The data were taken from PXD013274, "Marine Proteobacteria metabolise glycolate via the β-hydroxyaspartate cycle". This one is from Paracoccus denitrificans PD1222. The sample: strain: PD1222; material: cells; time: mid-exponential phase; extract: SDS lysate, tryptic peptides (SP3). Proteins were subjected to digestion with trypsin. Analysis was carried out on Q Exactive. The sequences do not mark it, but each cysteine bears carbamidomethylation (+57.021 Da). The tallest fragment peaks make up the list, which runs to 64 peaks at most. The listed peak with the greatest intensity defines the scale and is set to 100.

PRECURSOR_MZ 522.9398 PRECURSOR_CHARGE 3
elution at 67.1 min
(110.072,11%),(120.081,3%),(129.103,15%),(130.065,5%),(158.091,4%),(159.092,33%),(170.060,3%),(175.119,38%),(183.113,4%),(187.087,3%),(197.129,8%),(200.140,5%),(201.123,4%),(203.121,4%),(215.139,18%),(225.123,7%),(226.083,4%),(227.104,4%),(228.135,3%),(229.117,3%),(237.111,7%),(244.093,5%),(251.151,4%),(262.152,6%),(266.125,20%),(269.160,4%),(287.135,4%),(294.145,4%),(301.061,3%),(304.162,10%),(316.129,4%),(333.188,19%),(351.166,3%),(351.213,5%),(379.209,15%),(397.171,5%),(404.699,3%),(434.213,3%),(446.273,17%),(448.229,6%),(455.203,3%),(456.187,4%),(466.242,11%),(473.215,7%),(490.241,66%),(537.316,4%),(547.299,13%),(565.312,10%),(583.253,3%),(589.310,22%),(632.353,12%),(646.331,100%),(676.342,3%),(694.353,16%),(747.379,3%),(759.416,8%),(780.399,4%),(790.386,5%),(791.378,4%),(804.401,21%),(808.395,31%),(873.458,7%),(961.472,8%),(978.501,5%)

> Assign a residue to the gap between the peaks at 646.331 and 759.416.
Gap of 113.085 observed, consistent with residue mass 113.084 for leucine or isoleucine (L/I).

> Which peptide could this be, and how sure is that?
{"AGHLSVENLGVWER": "secure"}

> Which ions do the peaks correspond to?
110.072 → immonium H
158.091 → y1-NH3
159.092 → immonium W
175.119 → y1
183.113 → internal LS-H2O
200.140 → internal NL-CO
201.123 → internal LS
226.083 → internal EN-H2O
228.135 → internal NL
229.117 → internal VE
237.111 → y3-NH3++
244.093 → internal EN
251.151 → internal HL
266.125 → b3
287.135 → y2-NH3
304.162 → y2
316.129 → internal WE
351.213 → a4
379.209 → b4
404.699 → b8++
448.229 → b5-H2O
466.242 → b5
473.215 → y3-NH3
490.241 → y3
537.316 → a6
547.299 → b6-H2O
565.312 → b6
589.310 → y4
646.331 → y5
676.342 → b7-H2O
694.353 → b7
759.416 → y6
780.399 → a8
790.386 → b8-H2O
808.395 → b8
873.458 → y7
961.472 → b10-NH3
978.501 → b10